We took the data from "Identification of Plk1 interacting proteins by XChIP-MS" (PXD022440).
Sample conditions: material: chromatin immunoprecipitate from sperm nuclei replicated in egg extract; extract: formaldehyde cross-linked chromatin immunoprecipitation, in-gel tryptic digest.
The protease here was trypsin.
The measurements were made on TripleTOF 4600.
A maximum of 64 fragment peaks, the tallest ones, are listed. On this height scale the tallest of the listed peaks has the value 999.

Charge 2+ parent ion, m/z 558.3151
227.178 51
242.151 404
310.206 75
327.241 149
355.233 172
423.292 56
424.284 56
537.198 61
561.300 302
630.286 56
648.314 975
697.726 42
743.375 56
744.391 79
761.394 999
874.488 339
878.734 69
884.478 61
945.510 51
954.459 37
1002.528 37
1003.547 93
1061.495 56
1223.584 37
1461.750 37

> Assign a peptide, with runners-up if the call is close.
LGAILSSNQGR (confidence 0.99)

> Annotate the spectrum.
227.178 = internal IL, 242.151 = b(3), 327.241 = a(4), 355.233 = b(4), 630.286 = y(6)-H2O, 648.314 = y(6), 743.375 = y(7)-H2O, 761.394 = y(7), 874.488 = y(8), 884.478 = b(9), 945.510 = y(9), 1002.528 = y(10)